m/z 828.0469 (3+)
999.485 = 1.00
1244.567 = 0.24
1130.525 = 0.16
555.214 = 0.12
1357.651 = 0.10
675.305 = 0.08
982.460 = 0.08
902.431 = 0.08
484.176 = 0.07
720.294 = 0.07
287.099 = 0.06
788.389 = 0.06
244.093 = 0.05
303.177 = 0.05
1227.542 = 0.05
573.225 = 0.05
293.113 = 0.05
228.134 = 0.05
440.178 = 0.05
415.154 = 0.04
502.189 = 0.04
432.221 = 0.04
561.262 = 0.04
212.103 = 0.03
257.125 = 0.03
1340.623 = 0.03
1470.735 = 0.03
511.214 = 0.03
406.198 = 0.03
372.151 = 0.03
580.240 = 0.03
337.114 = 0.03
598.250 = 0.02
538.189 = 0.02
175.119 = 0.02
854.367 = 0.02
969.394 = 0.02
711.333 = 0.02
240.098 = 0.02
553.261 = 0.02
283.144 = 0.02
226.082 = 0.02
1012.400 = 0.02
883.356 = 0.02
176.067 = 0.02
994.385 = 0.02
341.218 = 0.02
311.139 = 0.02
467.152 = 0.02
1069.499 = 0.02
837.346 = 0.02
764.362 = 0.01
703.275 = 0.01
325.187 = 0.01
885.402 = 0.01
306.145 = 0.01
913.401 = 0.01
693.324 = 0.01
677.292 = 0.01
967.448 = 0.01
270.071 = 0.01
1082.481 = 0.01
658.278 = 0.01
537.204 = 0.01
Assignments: 175.119 -> y1, 212.103 -> int. PN, 226.082 -> int. NE-H2O, 228.134 -> int. LN, 244.093 -> int. NE, 257.125 -> int. QQ, 270.071 -> b2-NH3, 283.144 -> int. FY-CO, 287.099 -> b2, 293.113 -> int. YE, 303.177 -> y2, 306.145 -> int. SAF, 311.139 -> int. FY, 325.187 -> int. PNL, 341.218 -> int. ILN, 406.198 -> int. YEI, 415.154 -> b3, 432.221 -> y3, 440.178 -> int. FYE, 484.176 -> b4-H2O, 502.189 -> b4, 553.261 -> int. FYEI, 555.214 -> b5-H2O, 561.262 -> y4, 573.225 -> b5, 658.278 -> y5-NH3, 675.305 -> y5, 703.275 -> b6-NH3, 720.294 -> b6, 788.389 -> y6, 883.356 -> b7, 885.402 -> y7-NH3, 902.431 -> y7, 982.460 -> y8-NH3, 994.385 -> b8-H2O, 999.485 -> y8, 1012.400 -> b8, 1130.525 -> y9, 1227.542 -> y10-NH3, 1244.567 -> y10, 1340.623 -> y11-NH3, 1357.651 -> y11, 1470.735 -> y12
Leading candidate: (+43.01)-DQQSAFYEILNMPNLNEEQR
Match confidence: 85%
Modified residues: carbamylation on the N-terminus; Molecular formula: C105H160N30O38S; Calculated monoisotopic mass: 2481.1231 Da; Precursor mass error: -1.7 ppm; Bond coverage: 18 of 19; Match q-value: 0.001; Precursor neutral mass: 2481.119 Da

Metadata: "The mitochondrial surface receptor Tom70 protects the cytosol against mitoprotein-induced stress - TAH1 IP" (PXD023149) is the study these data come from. Source species: Saccharomyces cerevisiae. Recorded for this sample: material: cell lysate; extract: GFP-Trap immunoprecipitate. Enzymatic digestion was performed using trypsin. Source instrument: Q Exactive HF. These are deconvoluted peaks, so an ion of higher charge, the precursor included, can appear at its 1+ m/z.